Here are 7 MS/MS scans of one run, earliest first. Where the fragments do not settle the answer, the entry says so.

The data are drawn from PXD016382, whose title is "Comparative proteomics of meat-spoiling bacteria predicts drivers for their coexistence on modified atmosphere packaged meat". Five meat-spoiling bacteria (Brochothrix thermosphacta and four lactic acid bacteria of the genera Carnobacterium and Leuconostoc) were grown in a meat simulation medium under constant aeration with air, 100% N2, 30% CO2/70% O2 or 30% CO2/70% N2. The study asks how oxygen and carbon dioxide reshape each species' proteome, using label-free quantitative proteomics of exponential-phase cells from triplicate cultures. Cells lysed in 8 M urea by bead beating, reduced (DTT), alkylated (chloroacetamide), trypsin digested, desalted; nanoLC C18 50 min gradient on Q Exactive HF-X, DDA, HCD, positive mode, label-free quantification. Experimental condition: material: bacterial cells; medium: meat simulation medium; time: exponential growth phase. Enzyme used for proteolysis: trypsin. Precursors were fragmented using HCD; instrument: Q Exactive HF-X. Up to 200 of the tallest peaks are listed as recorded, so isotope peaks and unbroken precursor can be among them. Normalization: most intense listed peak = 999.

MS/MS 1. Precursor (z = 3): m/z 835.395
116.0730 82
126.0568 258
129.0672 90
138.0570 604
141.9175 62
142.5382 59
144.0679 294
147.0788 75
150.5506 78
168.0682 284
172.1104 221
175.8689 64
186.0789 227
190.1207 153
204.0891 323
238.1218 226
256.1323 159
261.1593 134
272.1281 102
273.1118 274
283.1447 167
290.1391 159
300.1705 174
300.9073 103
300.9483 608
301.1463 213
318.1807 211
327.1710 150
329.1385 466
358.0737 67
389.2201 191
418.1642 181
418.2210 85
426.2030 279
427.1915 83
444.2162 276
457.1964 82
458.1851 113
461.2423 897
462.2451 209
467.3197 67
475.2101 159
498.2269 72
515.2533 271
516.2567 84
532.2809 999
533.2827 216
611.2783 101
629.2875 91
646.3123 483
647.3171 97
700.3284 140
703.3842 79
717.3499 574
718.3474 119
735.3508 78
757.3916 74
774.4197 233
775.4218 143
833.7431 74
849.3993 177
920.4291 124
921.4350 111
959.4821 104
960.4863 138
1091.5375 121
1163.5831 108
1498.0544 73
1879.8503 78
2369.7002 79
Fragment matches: none made
Sequences that fit: unknown

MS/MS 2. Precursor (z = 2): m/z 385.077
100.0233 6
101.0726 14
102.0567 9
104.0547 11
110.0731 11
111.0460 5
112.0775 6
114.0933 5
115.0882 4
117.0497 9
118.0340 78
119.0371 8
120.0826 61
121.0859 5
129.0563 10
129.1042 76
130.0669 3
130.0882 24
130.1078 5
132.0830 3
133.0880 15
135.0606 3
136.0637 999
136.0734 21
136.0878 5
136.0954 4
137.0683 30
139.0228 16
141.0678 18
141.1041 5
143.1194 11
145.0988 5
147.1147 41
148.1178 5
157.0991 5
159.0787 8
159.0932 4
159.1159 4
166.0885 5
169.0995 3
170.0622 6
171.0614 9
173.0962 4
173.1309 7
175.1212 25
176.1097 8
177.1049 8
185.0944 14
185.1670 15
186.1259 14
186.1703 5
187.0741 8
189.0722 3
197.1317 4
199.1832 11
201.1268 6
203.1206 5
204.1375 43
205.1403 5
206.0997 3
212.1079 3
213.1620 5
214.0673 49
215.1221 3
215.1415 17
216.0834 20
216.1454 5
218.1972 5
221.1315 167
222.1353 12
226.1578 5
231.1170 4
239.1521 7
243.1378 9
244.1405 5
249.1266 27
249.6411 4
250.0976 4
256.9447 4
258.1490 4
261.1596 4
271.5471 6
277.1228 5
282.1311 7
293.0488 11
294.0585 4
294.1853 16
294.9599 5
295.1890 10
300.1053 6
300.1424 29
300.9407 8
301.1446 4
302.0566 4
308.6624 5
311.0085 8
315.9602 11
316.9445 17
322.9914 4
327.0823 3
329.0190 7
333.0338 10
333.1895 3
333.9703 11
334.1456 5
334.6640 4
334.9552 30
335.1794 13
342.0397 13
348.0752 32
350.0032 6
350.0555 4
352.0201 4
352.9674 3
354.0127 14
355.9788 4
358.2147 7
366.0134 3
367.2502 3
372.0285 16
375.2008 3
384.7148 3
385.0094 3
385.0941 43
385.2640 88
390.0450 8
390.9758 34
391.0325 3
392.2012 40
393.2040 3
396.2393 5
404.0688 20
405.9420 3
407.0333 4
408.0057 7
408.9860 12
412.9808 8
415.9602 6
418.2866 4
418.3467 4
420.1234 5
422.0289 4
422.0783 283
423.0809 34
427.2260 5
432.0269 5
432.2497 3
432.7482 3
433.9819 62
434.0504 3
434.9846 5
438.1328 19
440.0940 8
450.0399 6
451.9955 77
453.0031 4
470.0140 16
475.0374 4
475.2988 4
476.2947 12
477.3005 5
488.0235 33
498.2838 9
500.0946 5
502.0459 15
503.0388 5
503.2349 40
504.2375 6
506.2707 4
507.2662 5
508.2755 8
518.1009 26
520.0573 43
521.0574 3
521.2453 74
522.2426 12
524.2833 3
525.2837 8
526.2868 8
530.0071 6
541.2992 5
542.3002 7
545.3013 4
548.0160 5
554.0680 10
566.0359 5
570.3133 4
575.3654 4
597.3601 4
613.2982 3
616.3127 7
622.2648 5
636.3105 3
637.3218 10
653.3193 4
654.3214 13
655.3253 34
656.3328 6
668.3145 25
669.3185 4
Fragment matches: none made
Sequences that fit: no peptide assigned

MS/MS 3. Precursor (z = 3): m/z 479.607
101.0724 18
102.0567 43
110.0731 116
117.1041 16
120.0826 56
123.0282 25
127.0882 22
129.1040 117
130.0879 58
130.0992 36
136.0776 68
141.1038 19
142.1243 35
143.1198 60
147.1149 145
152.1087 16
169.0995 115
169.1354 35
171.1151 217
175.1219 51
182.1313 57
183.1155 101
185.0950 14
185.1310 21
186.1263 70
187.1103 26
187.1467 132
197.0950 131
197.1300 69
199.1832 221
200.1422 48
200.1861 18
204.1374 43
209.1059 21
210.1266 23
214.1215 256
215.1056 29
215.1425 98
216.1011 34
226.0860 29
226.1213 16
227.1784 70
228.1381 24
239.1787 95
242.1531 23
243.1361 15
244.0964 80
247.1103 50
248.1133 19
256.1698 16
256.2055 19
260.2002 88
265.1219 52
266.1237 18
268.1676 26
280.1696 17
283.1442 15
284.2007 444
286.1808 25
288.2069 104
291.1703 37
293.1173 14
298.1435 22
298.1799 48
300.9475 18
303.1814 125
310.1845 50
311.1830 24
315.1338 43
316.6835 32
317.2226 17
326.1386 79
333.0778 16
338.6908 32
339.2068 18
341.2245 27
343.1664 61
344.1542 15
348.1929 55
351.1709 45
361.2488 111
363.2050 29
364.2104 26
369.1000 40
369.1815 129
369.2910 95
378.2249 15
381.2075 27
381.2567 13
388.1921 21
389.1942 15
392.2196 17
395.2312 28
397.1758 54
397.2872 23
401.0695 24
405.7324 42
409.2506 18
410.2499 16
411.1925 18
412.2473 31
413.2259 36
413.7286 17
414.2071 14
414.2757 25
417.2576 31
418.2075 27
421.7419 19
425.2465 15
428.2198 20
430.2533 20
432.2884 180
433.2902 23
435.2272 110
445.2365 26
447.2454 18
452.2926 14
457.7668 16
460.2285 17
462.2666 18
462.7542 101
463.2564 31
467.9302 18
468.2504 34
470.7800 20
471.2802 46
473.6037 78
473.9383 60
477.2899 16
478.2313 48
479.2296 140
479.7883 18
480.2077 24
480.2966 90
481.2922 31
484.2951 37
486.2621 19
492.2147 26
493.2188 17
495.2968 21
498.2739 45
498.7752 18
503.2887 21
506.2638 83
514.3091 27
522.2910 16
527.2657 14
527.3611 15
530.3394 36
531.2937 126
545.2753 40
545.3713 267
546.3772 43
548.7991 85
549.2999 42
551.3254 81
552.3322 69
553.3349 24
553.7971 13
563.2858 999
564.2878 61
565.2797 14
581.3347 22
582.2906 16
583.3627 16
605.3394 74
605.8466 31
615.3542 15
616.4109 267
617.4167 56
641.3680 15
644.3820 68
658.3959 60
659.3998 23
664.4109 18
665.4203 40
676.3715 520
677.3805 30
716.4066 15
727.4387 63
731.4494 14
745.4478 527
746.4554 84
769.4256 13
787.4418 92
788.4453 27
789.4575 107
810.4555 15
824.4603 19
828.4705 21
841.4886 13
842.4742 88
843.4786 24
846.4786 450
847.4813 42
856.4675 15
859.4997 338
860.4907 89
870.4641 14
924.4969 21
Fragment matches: 129.10: y1-H2O; 130.09: y1-NH3; 136.08: imm Y; 147.11: y1; 169.10: b2-NH3; 186.13: b2; 187.11: y2-NH3; 204.14: y2; 216.10: int(GAS); 242.15: int(LGA); 283.14: b3-H2O; 284.20: int(ILG); 291.17: y3; 338.69: y8++; 348.19: y4; 395.23: y9++; 421.74: y10-H2O++; 435.23: y5; 473.60: prec-H2O+++; 473.94: prec-H2O+++ isotope; 506.26: y6; 545.28: y7-H2O; 563.29: y7; 564.29: y7 isotope; 676.37: y8; 677.38: y8 isotope; 789.46: y9; 860.49: y10
Sequences that fit:
#1 KGDYIAILGASGSGK - 90%
Explained intensity: 28% | Cleavages seen: 11 of 14 | From protein: ABC transporter ATP-binding protein (MX635_00670, A0AAW8R7Q1) | Protein's organism: Carnobacterium divergens | Residues the ladder does not order: K1-G2, D3-I5
Another precursor seems to contribute: LTTIIDQR [z=2] - 175.12: y1; 215.14: b2; 303.18: y2; 418.21: y3; 531.29: y4; 644.38: y5; 846.48: y7

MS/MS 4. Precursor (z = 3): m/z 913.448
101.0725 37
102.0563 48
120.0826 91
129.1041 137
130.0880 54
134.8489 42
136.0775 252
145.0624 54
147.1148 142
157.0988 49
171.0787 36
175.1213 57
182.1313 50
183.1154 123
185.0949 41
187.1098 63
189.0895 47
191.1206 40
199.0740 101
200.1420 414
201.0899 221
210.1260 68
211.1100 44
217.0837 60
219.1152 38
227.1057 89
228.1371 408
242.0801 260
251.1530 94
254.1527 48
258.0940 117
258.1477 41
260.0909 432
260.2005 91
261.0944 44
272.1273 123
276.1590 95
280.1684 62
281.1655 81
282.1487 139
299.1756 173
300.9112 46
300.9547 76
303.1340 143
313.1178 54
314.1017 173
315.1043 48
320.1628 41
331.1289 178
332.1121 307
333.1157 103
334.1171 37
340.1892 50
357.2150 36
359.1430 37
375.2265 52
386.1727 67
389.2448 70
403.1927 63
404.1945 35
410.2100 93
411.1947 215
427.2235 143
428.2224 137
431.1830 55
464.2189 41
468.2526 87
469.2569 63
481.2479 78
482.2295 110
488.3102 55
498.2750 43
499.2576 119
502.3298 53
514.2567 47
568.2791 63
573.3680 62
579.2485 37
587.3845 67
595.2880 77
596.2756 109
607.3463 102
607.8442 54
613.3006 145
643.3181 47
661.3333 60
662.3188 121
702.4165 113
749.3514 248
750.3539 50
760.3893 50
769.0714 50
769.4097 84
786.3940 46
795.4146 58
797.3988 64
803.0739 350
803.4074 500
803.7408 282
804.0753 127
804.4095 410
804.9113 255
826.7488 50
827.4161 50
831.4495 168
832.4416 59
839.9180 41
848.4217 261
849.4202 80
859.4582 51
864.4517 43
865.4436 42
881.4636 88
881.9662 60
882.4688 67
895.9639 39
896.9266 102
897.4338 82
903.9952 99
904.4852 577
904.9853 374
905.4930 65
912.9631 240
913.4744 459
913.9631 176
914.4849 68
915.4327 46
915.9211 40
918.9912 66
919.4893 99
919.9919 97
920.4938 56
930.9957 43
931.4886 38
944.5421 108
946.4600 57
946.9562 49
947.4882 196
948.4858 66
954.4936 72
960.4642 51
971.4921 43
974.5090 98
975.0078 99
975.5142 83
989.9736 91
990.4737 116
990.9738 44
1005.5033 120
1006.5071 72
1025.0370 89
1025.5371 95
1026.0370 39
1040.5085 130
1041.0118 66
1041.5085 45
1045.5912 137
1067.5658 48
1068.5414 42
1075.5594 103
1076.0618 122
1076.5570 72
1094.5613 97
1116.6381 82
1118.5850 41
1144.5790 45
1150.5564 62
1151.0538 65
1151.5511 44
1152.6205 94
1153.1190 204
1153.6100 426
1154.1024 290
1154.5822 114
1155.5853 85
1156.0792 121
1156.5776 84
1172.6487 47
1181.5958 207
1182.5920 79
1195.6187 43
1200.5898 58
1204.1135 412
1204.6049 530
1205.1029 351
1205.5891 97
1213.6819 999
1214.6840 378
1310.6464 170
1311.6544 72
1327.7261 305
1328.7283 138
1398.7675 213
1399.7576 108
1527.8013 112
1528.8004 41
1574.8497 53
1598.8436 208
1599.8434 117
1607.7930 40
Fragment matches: none made
Sequences that fit: unidentified

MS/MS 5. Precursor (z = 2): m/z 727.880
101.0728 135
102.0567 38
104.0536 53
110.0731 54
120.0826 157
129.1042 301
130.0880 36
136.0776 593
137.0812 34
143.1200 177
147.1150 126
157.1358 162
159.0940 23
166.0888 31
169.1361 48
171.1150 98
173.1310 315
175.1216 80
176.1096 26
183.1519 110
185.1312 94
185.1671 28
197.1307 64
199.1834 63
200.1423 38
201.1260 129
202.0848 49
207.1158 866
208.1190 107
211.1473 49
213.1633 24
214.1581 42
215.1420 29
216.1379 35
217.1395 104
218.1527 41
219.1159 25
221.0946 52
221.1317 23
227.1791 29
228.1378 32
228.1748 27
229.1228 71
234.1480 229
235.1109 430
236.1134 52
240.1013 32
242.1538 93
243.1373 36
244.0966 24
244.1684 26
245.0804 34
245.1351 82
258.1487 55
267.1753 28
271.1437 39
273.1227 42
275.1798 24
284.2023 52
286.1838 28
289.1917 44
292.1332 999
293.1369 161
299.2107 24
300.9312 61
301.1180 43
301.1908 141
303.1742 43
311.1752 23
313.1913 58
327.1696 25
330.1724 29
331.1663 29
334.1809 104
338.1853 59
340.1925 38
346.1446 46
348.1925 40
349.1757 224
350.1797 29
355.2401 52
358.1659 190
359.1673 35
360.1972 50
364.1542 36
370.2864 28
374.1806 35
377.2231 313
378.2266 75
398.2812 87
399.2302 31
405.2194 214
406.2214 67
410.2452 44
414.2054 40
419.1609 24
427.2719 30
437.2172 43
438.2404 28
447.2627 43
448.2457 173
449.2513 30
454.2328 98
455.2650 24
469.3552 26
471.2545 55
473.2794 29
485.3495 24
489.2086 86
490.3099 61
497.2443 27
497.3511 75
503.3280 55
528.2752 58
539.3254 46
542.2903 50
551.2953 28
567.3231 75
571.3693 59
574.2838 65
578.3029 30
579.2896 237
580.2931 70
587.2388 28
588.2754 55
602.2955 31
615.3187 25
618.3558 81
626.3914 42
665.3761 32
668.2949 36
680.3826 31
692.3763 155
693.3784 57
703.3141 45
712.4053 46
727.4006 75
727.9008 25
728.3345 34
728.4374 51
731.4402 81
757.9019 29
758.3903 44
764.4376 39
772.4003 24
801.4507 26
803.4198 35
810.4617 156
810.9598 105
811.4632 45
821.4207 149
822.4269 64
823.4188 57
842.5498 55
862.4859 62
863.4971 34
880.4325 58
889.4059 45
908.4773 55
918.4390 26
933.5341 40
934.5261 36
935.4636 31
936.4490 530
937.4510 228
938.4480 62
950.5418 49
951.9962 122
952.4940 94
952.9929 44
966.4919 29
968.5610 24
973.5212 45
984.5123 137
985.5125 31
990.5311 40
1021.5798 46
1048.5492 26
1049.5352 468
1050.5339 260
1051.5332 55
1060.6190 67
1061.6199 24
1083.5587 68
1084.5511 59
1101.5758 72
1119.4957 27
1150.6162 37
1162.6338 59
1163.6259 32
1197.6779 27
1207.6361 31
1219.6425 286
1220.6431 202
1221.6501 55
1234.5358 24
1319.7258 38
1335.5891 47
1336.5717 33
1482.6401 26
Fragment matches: none made
Sequences that fit: not identified

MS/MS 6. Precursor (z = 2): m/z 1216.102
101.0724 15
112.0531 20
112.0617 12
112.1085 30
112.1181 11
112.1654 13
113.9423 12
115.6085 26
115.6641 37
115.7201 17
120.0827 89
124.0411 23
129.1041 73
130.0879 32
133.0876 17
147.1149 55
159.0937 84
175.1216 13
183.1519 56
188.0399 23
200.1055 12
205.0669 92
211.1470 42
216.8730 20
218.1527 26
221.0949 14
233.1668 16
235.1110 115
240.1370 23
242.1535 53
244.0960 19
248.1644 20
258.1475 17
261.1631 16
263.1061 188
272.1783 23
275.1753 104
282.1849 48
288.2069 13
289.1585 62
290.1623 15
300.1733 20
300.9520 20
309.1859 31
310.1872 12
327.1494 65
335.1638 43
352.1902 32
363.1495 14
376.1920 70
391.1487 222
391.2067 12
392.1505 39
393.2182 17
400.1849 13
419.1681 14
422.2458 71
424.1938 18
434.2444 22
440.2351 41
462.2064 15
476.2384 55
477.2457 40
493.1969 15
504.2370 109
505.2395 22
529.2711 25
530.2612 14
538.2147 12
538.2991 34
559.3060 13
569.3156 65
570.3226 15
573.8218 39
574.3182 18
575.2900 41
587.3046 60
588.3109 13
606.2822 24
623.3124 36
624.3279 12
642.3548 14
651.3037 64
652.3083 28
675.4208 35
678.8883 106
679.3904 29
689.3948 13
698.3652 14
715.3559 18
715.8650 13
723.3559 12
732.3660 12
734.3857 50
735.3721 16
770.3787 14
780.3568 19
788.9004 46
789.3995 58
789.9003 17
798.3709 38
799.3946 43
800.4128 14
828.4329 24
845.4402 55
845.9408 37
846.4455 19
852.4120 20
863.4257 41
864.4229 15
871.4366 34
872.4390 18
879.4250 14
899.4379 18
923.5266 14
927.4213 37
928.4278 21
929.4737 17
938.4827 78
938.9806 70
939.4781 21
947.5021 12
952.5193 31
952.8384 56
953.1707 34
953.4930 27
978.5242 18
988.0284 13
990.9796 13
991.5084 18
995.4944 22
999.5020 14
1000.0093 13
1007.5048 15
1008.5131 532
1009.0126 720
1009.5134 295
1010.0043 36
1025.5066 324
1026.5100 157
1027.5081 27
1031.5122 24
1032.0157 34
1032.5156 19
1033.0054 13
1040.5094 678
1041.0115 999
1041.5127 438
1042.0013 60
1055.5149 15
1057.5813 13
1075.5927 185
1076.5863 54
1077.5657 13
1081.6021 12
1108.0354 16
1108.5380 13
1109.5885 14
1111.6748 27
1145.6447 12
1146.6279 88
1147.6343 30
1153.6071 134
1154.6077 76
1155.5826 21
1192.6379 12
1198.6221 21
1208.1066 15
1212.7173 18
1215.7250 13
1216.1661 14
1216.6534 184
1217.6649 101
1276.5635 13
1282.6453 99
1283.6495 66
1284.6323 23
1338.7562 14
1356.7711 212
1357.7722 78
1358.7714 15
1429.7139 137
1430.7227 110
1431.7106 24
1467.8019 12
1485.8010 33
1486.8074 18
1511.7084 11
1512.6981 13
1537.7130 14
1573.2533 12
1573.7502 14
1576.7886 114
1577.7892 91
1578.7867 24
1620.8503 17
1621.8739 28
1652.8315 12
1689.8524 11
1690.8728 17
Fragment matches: none made
Sequences that fit: no peptide assigned

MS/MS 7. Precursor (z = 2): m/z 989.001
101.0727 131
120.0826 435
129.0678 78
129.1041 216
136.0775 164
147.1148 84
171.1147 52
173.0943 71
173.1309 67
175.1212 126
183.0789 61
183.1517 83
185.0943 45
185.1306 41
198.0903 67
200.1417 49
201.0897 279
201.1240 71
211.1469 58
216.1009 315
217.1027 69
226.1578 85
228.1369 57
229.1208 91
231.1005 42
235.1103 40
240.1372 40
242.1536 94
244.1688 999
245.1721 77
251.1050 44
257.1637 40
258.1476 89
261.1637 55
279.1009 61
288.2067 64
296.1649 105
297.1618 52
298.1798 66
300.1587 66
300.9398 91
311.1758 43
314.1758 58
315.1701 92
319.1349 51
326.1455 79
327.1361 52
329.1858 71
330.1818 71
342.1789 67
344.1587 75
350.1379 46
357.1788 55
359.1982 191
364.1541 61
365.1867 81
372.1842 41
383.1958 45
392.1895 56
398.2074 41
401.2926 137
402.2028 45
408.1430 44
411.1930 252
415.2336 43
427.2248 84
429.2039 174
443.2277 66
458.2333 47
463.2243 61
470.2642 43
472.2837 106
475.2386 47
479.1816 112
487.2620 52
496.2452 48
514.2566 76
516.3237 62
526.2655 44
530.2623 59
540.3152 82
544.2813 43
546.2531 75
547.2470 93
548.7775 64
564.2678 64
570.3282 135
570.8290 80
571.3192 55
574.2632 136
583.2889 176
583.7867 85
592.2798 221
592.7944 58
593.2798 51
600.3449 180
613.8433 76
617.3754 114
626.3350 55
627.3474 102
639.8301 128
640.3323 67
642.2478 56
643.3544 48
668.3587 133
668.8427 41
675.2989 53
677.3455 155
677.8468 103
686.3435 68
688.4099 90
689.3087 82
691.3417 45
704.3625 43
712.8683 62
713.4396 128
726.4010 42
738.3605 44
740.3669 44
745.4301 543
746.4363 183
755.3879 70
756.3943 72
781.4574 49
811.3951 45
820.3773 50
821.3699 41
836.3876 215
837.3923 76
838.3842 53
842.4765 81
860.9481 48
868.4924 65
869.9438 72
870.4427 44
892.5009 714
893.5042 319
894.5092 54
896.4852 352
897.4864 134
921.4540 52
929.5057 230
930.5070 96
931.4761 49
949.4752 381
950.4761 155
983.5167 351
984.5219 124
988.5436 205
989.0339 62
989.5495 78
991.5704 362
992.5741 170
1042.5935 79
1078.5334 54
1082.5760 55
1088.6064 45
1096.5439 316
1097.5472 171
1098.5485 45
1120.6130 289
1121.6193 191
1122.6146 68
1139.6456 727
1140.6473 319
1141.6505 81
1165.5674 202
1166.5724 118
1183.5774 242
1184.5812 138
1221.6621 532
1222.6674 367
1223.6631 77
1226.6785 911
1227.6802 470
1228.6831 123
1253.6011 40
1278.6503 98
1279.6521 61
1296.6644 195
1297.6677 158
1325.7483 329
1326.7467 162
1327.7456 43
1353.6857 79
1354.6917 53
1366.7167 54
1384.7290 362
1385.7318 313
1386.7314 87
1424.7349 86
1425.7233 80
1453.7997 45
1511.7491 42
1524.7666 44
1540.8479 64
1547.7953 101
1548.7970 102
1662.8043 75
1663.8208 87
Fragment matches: none made
Sequences that fit: unidentified